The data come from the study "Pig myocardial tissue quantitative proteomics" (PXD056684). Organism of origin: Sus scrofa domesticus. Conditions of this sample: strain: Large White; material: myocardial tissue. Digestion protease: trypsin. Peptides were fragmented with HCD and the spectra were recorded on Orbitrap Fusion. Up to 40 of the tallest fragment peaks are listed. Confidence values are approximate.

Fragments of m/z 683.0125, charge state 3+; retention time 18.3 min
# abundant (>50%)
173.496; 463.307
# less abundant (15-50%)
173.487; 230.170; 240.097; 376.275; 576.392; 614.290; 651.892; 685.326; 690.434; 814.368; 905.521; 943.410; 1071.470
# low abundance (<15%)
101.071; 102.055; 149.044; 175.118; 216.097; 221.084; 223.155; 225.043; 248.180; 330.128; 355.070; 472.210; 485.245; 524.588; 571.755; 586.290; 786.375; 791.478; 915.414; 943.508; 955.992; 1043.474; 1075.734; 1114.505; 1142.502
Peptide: RQAEEAEEQANTNLSK[TMT6plex]
ID confidence: confident
Lower-ranked matches: none
Formula: C80[13C]4H140N25[15N]O33
Precursor error: -1.2 ppm
Share of listed intensity explained: 72%
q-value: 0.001
Observed mass: 2046.016 Da
Fragment matches:
- y(2), 463.307
- b(7), 814.368
- y(1), 376.275
- y(4), 690.434
- y(3), 576.392
- b(8), 943.410
- b(6), 685.326
- b(5), 614.290
- whole tag, 230.170
- b(9), 1071.470
- y(6), 905.521
- a(8), 915.414
- int NT, 216.097
- b(4), 485.245
- a(7), 786.375
- y(5), 791.478
- a(10), 1114.505
- b(10), 1142.502
- immonium E, 102.055
- a(9), 1043.474
- b(10)++, 571.755
- int AEE, 330.128
- b(8)++, 472.210
- y(2)-H2O++, 223.155
- a(5), 586.290
- immonium Q, 101.071